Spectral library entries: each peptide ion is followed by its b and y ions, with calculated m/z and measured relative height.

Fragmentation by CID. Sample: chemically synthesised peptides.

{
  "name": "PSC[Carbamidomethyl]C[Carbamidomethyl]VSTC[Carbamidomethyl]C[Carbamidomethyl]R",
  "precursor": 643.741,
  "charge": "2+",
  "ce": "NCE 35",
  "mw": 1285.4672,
  "x": [683.26, 595.21, 596.23, 782.33, 604.22, 551.70, 942.36, 495.18, 505.15, 1189.42, 1102.39, 691.25, 335.15, 952.33, 1112.36, 345.12, 792.30, 342.13],
  "height": [1.00, 0.77, 0.57, 0.48, 0.43, 0.37, 0.37, 0.31, 0.20, 0.18, 0.17, 0.13, 0.13, 0.10, 0.08, 0.06, 0.05, 0.01],
  "ion": ["y5", "y9^2+", "y4", "y6", "b5", "y8^2+", "y7", "y3", "b4", "y9", "y8", "b6", "y2", "b8", "b9", "b3", "b7", "y5^2+"]
}

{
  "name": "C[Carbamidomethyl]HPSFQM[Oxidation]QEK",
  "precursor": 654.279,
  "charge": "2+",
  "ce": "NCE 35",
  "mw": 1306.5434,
  "x": [1010.46, 298.10, 505.73, 913.41, 574.26, 826.38, 1161.45, 679.31, 551.25, 629.25, 757.31, 581.23, 1032.40, 904.34, 395.15, 516.70, 482.18, 276.16, 404.21, 452.68, 379.16, 413.69, 457.21, 1147.52],
  "height": [1.00, 0.44, 0.08, 0.03, 0.03, 0.03, 0.03, 0.02, 0.02, 0.01, 0.01, 0.01, 0.01, 0.01, 0.01, 0.01, 0.01, 0.01, 0.01, 0.01, 0.01, 0.01, 0.01, 0.01],
  "ion": ["y8", "b2", "y8^2+", "y7", "y9^2+", "y6", "b9", "y5", "y4", "b5", "b6", "b9^2+", "b8", "b7", "b3", "b8^2+", "b4", "y2", "y3", "b7^2+", "b6^2+", "y6^2+", "y7^2+", "y9"]
}

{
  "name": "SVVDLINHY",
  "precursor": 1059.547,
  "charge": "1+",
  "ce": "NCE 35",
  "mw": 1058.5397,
  "x": [878.47, 659.35, 433.18, 774.38, 873.45, 514.29, 546.27, 627.37, 319.14, 741.41, 401.20, 972.51],
  "height": [1.00, 0.37, 0.35, 0.20, 0.15, 0.14, 0.13, 0.12, 0.09, 0.08, 0.04, 0.01],
  "ion": ["b8", "y5", "y3", "y6", "y7", "b5", "y4", "b6", "y2", "b7", "b4", "y8"]
}

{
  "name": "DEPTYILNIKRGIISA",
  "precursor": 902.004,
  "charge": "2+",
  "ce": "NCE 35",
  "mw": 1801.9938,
  "x": [779.97, 844.49, 1084.68, 971.60, 744.47, 813.96, 616.38, 857.48, 857.56, 1197.77, 719.32, 757.42, 1059.54, 1343.73, 606.24, 832.41, 1360.83, 680.92, 700.88, 672.37, 599.39, 946.45, 1513.84, 1558.93, 1461.88, 443.18, 486.30, 731.44, 460.28, 342.13, 1187.63, 1400.75, 290.17, 429.28, 403.26],
  "height": [1.00, 0.66, 0.33, 0.21, 0.20, 0.20, 0.19, 0.18, 0.18, 0.18, 0.11, 0.09, 0.08, 0.07, 0.06, 0.06, 0.05, 0.04, 0.04, 0.03, 0.03, 0.03, 0.02, 0.02, 0.02, 0.02, 0.02, 0.02, 0.01, 0.01, 0.01, 0.01, 0.01, 0.01, 0.01],
  "ion": ["y14^2+", "y15^2+", "y10", "y9", "y7", "b14^2+", "y6", "b15^2+", "y8", "y11", "b6", "b13^2+", "b9", "b11", "b5", "b7", "y12", "y12^2+", "b12^2+", "b11^2+", "y11^2+", "b8", "b13", "y14", "y13", "b4", "y9^2+", "y13^2+", "y5", "b3", "b10", "b12", "y3", "y8^2+", "y4"]
}

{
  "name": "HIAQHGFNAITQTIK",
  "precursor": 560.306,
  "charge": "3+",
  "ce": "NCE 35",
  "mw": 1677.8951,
  "x": [714.88, 322.67, 453.22, 489.30, 488.74, 771.43, 590.35, 703.43, 888.51, 774.47, 294.16, 251.15, 587.30, 615.34, 396.20, 1092.60, 710.36, 450.25, 545.28, 1035.58, 595.81, 444.76, 546.81, 644.33, 679.36, 361.24, 659.84, 260.20, 1089.56, 766.90, 791.39, 387.74, 976.47, 1229.66, 518.30, 295.68, 905.44, 245.16, 352.22, 1190.61, 1357.72, 181.13],
  "height": [1.00, 0.51, 0.50, 0.50, 0.48, 0.48, 0.42, 0.41, 0.38, 0.31, 0.29, 0.25, 0.25, 0.24, 0.24, 0.17, 0.17, 0.17, 0.15, 0.09, 0.08, 0.07, 0.05, 0.05, 0.04, 0.04, 0.04, 0.03, 0.03, 0.03, 0.03, 0.02, 0.02, 0.02, 0.02, 0.01, 0.01, 0.01, 0.01, 0.01, 0.01, 0.01],
  "ion": ["y13^2+", "b6^2+", "b8^2+", "y4", "b9^2+", "y14^2+", "y5", "y6", "y8", "y7", "b5^2+", "b2", "b5", "y11^2+", "b7^2+", "y10", "b13^2+", "b4", "b10^2+", "y9", "b11^2+", "y8^2+", "y10^2+", "b6", "y12^2+", "y3", "b12^2+", "y2", "b10", "b14^2+", "b7", "y7^2+", "b9", "y11", "y9^2+", "y5^2+", "b8", "y4^2+", "y6^2+", "b11", "y12", "y3^2+"]
}

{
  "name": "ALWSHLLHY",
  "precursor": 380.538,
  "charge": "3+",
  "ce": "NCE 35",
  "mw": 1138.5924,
  "x": [478.24, 185.13, 534.78, 545.31, 371.21, 182.08, 682.37, 432.22, 298.15, 411.24, 769.40, 273.16, 595.30, 160.07, 458.24, 354.70, 821.47, 708.38, 216.62],
  "height": [1.00, 0.31, 0.15, 0.02, 0.02, 0.01, 0.01, 0.01, 0.01, 0.01, 0.01, 0.01, 0.01, 0.01, 0.01, 0.01, 0.01, 0.01, 0.01],
  "ion": ["y7^2+", "b2", "y8^2+", "y4", "b3", "y1", "y5", "y3", "b5^2+", "b7^2+", "y6", "y4^2+", "b5", "y2^2+", "b4", "b6^2+", "b7", "b6", "y3^2+"]
}

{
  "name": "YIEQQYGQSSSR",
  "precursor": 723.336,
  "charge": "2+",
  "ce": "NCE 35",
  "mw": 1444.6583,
  "x": [621.30, 784.36, 1169.52, 912.42, 1040.48, 436.22, 825.38, 662.31, 585.26, 1010.46, 349.18, 564.27, 277.15, 534.26, 406.20, 1097.49, 262.15, 641.80, 882.40, 1184.52, 520.74, 1271.55, 456.71, 1282.60, 392.68, 311.15],
  "height": [1.00, 0.96, 0.56, 0.53, 0.48, 0.38, 0.33, 0.32, 0.26, 0.19, 0.16, 0.15, 0.14, 0.13, 0.11, 0.11, 0.07, 0.06, 0.06, 0.06, 0.04, 0.04, 0.03, 0.01, 0.01, 0.01],
  "ion": ["y6", "y7", "y10", "y8", "y9", "y4", "b6", "b5", "y10^2+", "b8", "y3", "y5", "b2", "b4", "b3", "b9", "y2", "y11^2+", "b7", "b10", "y9^2+", "b11", "y8^2+", "y11", "y7^2+", "y6^2+"]
}

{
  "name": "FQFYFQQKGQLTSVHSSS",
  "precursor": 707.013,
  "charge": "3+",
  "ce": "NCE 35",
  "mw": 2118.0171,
  "x": [848.92, 767.39, 276.13, 603.27, 651.82, 817.41, 586.27, 423.20, 693.85, 986.48, 565.79, 1002.49, 758.88, 861.39, 629.82, 417.17, 587.79, 516.24, 733.33, 989.45, 945.46, 559.28, 802.40, 920.46, 963.98, 851.93, 280.11, 473.24, 1007.49, 1117.55, 258.62, 1130.58, 1302.63, 409.21, 1174.57, 1258.64, 1415.71, 302.14, 1702.86, 209.09],
  "height": [1.00, 0.89, 0.86, 0.58, 0.55, 0.49, 0.45, 0.43, 0.40, 0.29, 0.28, 0.28, 0.28, 0.27, 0.27, 0.24, 0.21, 0.21, 0.19, 0.19, 0.17, 0.16, 0.14, 0.14, 0.12, 0.09, 0.08, 0.08, 0.08, 0.05, 0.05, 0.04, 0.03, 0.03, 0.03, 0.02, 0.01, 0.01, 0.01, 0.01],
  "ion": ["y15^2+", "y14^2+", "b2", "y6", "b10^2+", "y8", "b4", "b3", "y13^2+", "y17^2+", "y11^2+", "y10", "b12^2+", "b6", "y12^2+", "y4", "b9^2+", "y5", "b5", "b7", "y9", "b8^2+", "b13^2+", "b15^2+", "b16^2+", "b14^2+", "y3", "y9^2+", "b17^2+", "b8", "y5^2+", "y11", "b10", "y8^2+", "b9", "y12", "b11", "y6^2+", "b14", "y4^2+"]
}

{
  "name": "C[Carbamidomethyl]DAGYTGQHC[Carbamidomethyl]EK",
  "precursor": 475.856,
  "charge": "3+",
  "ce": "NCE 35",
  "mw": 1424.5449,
  "x": [575.71, 575.75, 540.23, 347.10, 430.19, 379.67, 511.72, 567.19, 640.23, 436.19, 276.06, 276.16, 668.23, 573.24, 404.12, 495.69, 287.13, 853.31, 758.33, 633.26, 1022.44, 147.11, 725.26, 701.30, 1150.40, 1150.49],
  "height": [1.00, 1.00, 0.96, 0.09, 0.08, 0.07, 0.06, 0.06, 0.05, 0.05, 0.04, 0.04, 0.04, 0.04, 0.04, 0.03, 0.02, 0.01, 0.01, 0.01, 0.01, 0.01, 0.01, 0.01, 0.01, 0.01],
  "ion": ["b10^2+", "y10^2+", "y9^2+", "b3", "y7^2+", "y6^2+", "y8^2+", "b5", "b11^2+", "y3", "b2", "y2", "b6", "y4", "b4", "b9^2+", "y4^2+", "b8", "y6", "y11^2+", "y8", "y1", "b7", "y5", "b10", "y10"]
}

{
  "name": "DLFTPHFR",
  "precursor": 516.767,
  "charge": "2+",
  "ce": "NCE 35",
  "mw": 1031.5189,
  "x": [556.30, 402.71, 657.35, 804.42, 477.23, 459.25, 459.25, 376.19, 229.12, 278.65, 322.19, 329.18, 711.35, 858.41, 175.12, 574.29, 917.50],
  "height": [1.00, 0.63, 0.61, 0.53, 0.33, 0.26, 0.26, 0.22, 0.18, 0.13, 0.06, 0.06, 0.04, 0.04, 0.02, 0.01, 0.01],
  "ion": ["y4", "y6^2+", "y5", "y6", "b4", "y3", "y7^2+", "b3", "b2", "y4^2+", "y2", "y5^2+", "b6", "b7", "y1", "b5", "y7"]
}

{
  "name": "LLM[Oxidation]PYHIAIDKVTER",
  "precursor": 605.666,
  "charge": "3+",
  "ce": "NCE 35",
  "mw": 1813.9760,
  "x": [794.91, 721.39, 374.20, 374.21, 851.45, 504.28, 227.18, 632.37, 316.69, 931.52, 591.34, 672.87, 747.40, 405.21, 820.94, 522.81, 860.48, 771.39, 705.89, 1044.60, 1183.62, 466.26, 478.26, 534.80, 442.74, 656.36, 634.33, 884.47, 175.12, 955.51, 756.42, 386.20, 1181.66, 1068.59, 471.26, 304.16, 252.64, 203.11, 1344.73, 1311.71, 1441.78],
  "height": [1.00, 0.84, 0.05, 0.05, 0.05, 0.05, 0.04, 0.04, 0.04, 0.03, 0.03, 0.03, 0.02, 0.02, 0.02, 0.02, 0.02, 0.02, 0.02, 0.01, 0.01, 0.01, 0.01, 0.01, 0.01, 0.01, 0.01, 0.01, 0.01, 0.01, 0.01, 0.01, 0.01, 0.01, 0.01, 0.01, 0.01, 0.01, 0.01, 0.01, 0.01],
  "ion": ["y13^2+", "y12^2+", "y6^2+", "b3", "y14^2+", "y4", "b2", "y5", "y5^2+", "y8", "y10^2+", "y11^2+", "y6", "y3", "b14^2+", "y9^2+", "y7", "b6", "b12^2+", "y9", "b10", "y8^2+", "b8^2+", "b9^2+", "b7^2+", "b11^2+", "b5", "b7", "y1", "b8", "b13^2+", "b6^2+", "y10", "b9", "b4", "y2", "y4^2+", "y3^2+", "y11", "b11", "y12"]
}

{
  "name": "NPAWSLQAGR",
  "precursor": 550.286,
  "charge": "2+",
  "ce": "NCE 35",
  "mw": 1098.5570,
  "x": [631.35, 817.43, 493.26, 469.22, 283.14, 544.32, 212.10, 431.24, 888.47, 303.18, 444.74, 797.39, 868.43, 232.14, 669.34, 925.45, 409.22, 175.12, 556.25, 272.66, 985.52, 316.18],
  "height": [1.00, 0.95, 0.52, 0.27, 0.25, 0.25, 0.23, 0.22, 0.20, 0.16, 0.14, 0.09, 0.08, 0.08, 0.06, 0.03, 0.02, 0.02, 0.02, 0.01, 0.01, 0.01],
  "ion": ["y6", "y7", "y9^2+", "b4", "b3", "y5", "b2", "y4", "y8", "y3", "y8^2+", "b7", "b8", "y2", "b6", "b9", "y7^2+", "y1", "b5", "y5^2+", "y9", "y6^2+"]
}

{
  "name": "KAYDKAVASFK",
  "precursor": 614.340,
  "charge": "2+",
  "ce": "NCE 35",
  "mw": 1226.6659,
  "x": [550.29, 750.45, 478.23, 1099.58, 1028.54, 514.77, 606.32, 865.48, 452.25, 1081.57, 622.36, 381.21, 847.47, 541.29, 776.43, 934.50, 294.18, 363.20, 200.14, 677.36, 433.24, 276.16, 467.75, 375.73, 424.24, 339.18],
  "height": [1.00, 0.62, 0.52, 0.40, 0.36, 0.28, 0.26, 0.21, 0.21, 0.21, 0.19, 0.16, 0.16, 0.16, 0.13, 0.12, 0.09, 0.07, 0.04, 0.04, 0.03, 0.03, 0.02, 0.02, 0.01, 0.01],
  "ion": ["y10^2+", "y7", "b4", "y10", "y9", "y9^2+", "b5", "y8", "y4", "b10", "y6", "y3", "b8", "b10^2+", "b7", "b9", "y2", "b3", "b2", "b6", "y8^2+", "y5^2+", "b9^2+", "y7^2+", "b8^2+", "b6^2+"]
}